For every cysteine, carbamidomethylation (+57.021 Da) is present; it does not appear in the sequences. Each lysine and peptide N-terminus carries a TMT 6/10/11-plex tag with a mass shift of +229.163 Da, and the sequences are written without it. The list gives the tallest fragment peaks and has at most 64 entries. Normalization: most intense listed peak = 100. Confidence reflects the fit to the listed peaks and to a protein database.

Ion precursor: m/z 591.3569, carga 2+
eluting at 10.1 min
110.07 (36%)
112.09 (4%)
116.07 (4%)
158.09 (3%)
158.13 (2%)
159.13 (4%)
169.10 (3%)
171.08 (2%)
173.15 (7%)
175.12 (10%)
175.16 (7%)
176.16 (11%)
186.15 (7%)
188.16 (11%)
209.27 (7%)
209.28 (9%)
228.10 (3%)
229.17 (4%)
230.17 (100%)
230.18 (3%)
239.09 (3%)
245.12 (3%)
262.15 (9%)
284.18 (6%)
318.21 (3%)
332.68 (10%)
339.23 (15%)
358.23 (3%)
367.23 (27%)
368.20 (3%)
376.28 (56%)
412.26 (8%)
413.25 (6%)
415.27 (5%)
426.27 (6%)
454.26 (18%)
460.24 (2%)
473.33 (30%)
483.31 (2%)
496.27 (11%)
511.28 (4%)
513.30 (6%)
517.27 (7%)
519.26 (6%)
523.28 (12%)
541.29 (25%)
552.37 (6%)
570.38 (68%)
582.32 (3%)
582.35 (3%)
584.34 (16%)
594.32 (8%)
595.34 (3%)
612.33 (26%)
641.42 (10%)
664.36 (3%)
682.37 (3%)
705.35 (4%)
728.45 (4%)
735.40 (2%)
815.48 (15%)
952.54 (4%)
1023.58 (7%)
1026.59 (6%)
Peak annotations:
376.28 → y1+ +K
473.33 → y2+ +P
570.38 → y3+ +P
641.42 → y4+ +A
728.45 → y5+ +S
815.48 → y6+ +S
367.23 → b1+ +H
454.26 → b2+ +S
541.29 → b3+ +S
612.33 → b4+ +A
552.37 → y3-H2O+
523.28 → b3-H2O+
594.32 → b4-H2O+
339.23 → a1+
426.27 → a2+
513.30 → a3+
584.34 → a4+
582.35 → precursor-H2O++
169.10 → AP internal
110.07 → immonium H
230.17 → cleaved tag
Top hit: HSSAPPK
Match confidence: almost certain
Other contenders: none
Mods: only the fixed ones
Elemental formula: C47[13C]8H90N12[15N]2O14
Monoisotopic mass: 1180.6970 Da
Error: +1.9 ppm
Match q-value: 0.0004
Order not shown by the fragments: none

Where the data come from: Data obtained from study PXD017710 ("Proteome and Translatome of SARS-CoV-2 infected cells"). Sample from Homo sapiens. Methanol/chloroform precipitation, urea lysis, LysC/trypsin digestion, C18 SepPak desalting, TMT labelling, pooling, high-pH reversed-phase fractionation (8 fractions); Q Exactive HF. Sample conditions: run type: fraction series; material: cells; fraction: 7. Enzyme used for proteolysis: trypsin. Acquisition details: instrument Q Exactive HF, fragmentation HCD.